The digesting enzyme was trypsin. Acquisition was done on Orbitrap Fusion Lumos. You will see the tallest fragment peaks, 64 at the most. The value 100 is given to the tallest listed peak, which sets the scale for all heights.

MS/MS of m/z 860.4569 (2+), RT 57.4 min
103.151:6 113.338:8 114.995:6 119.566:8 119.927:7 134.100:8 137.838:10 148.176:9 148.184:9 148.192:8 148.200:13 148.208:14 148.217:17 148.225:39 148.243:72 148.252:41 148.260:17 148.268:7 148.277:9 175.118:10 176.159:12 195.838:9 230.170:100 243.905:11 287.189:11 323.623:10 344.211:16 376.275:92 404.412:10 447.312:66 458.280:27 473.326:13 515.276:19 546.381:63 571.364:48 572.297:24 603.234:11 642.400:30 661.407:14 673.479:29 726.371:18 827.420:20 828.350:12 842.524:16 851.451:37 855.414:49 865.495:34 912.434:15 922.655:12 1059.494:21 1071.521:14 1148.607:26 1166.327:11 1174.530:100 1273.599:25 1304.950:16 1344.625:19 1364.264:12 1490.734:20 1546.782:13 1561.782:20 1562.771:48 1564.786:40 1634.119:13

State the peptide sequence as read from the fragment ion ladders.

Precursor m/z 860.4569, charge 2+, neutral mass 1718.899 Da.

The y ladder begins at 19.018 (water plus a proton) and is read from the C-terminus:
y1 376.275: +357.257 = K(+229.16)
y2 447.312: +71.037 = A
y3 546.381: +99.069 = V
y4 661.407: +115.026 = D
y6 865.495: +204.088 = a mass that would fit F + G
y(n) 1148.607: +283.112 = a stretch of undetermined residues
Last y ion to whole peptide (MH+): 571.30 = a stretch of undetermined residues

From a start of one proton (1.007), the b ions read from the N-terminal end:
b1 287.189: +286.182 = G with the terminal +229.16
b2 344.211: +57.022 = G
b(n) 515.276: +171.065 = a mass that would fit G + N
b(n) 572.297: +57.021 = G
b(n) 726.371: +154.074 = a mass that would fit G + P
b(n) 855.414: +129.043 = E
b(n) 912.434: +57.020 = G
b(n) 1059.494: +147.060 = F
b(n) 1174.530: +115.036 = D
b(n) 1273.599: +99.069 = V
b(n) 1344.625: +71.026 = A
Delta (MH+ - H2O - last b): 357.27 = K(+229.16)

These steps get as far as [TMT6plex]-GG[171.065 Da]G[154.074 Da]EGFDVAK[TMT6plex], leaving the gaps open.

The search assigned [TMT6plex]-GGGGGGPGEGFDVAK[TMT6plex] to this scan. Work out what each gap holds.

The gap of 171.065 is GGG, calculated 171.064.
The gap of 154.074 is PG, calculated 154.074.
Calculated mass 1718.899 Da; observed 1718.899 Da.

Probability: 0.99
Ions assigned: 230.170 is whole tag; 287.189 is b1; 344.211 is b2; 376.275 is y1; 447.312 is y2; 515.276 is b5; 546.381 is y3; 572.297 is b6; 661.407 is y4; 726.371 is b8; 827.420 is a9; 851.451 is precursor-H2O++; 855.414 is b9; 865.495 is y6; 912.434 is b10; 1059.494 is b11; 1148.607 is y9; 1174.530 is b12; 1273.599 is b13; 1344.625 is b14